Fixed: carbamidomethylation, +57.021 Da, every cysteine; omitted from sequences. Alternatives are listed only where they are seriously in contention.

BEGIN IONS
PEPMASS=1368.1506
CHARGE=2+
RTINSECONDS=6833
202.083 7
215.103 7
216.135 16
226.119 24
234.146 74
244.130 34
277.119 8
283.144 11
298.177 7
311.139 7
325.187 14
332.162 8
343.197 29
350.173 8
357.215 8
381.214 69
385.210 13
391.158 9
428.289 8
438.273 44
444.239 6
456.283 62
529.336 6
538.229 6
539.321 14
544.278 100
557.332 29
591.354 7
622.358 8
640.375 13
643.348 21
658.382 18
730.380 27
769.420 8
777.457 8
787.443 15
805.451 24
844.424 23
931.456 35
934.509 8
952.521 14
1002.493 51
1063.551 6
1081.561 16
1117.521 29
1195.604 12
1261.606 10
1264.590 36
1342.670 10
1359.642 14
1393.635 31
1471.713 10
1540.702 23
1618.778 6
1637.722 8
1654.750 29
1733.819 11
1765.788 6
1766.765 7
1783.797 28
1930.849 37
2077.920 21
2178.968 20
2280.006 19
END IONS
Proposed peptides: {"VDKLTTFFENFEFDASNSVYFSK": 0.99}
Modified residues: none; Molecular formula: C128H179N27O40; Theoretical neutral mass: 2734.2803 Da; Backbone bonds with an ion: 20 of 22; Measured neutral mass: 2734.287 Da
Marked peaks: 234.146 y2; 381.214 y3; 544.278 y4; 643.348 y5; 730.380 y6; 844.424 y7; 931.456 y8; 1002.493 y9; 1117.521 y10; 1264.590 y11; 1393.635 y12; 1540.702 y13; 1654.750 y14; 1783.797 y15; 1930.849 y16; 2077.920 y17; 2178.968 y18; 2280.006 y19; 215.103 b2; 343.197 b3; 456.283 b4; 557.332 b5; 658.382 b6; 805.451 b7; 952.521 b8; 1081.561 b9; 1195.604 b10; 1342.670 b11; 1471.713 b12; 1618.778 b13; 1733.819 b14; 216.135 y2-H2O; 1637.722 y14-NH3; 1765.788 y15-H2O; 1766.765 y15-NH3; 325.187 b3-H2O; 438.273 b4-H2O; 539.321 b5-H2O; 640.375 b6-H2O; 787.443 b7-H2O; 934.509 b8-H2O; 1063.551 b9-H2O; 428.289 a4; 529.336 a5; 777.457 a7; 1359.642 prec-NH3++; 202.083 internal SN; 244.130 internal DK; 277.119 internal FE; 283.144 internal YF-CO; 311.139 internal YF; 332.162 internal TTF-H2O; 350.173 internal TTF; 357.215 internal DKL; 538.229 internal FFEN

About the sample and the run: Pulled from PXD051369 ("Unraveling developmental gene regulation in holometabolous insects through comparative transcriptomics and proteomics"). Sample source (organism): Bombyx mori. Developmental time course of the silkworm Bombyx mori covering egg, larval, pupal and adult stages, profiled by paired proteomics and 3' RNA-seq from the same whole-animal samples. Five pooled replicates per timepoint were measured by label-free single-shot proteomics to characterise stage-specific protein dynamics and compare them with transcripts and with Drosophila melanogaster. Conditions of this sample: material: whole animal; time: pupa, day 3 post-pupation; stage: pupa. The sample was digested using trypsin. Instrument used: Orbitrap Exploris 480. Fragmentation used: HCD.